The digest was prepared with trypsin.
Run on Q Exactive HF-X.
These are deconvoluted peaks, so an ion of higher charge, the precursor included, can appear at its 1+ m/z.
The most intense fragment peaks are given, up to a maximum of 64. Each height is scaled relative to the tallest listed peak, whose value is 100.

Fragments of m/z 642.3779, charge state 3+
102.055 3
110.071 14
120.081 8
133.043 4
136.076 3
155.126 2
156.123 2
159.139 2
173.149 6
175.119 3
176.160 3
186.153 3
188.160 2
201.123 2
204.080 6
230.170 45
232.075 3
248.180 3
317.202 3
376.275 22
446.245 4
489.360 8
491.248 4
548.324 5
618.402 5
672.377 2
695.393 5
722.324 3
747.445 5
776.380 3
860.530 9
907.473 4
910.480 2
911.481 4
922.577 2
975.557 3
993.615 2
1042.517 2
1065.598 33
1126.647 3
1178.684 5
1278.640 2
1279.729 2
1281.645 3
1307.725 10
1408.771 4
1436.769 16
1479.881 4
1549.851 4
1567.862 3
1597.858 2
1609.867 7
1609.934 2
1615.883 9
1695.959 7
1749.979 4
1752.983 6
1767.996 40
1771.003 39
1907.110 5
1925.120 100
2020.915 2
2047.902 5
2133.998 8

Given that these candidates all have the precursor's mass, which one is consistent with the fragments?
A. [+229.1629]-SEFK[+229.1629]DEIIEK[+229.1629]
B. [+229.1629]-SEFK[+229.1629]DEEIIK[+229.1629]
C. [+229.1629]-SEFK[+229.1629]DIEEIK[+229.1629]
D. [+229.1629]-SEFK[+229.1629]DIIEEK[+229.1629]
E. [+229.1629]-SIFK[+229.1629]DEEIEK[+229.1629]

Best fit: C

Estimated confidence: 99%
Interpreted peaks: [(102.055, "Imm-E"), (120.081, "Imm-F"), (230.170, "whole tag"), (317.202, "b1"), (376.275, "y1"), (446.245, "b2"), (489.360, "y2"), (618.402, "y3"), (747.445, "y4"), (860.530, "y5"), (975.557, "y6"), (1065.598, "b5"), (1178.684, "b6"), (1279.729, "a7"), (1307.725, "b7"), (1408.771, "a8"), (1436.769, "b8"), (1479.881, "y8"), (1549.851, "b9"), (1925.120, "p")]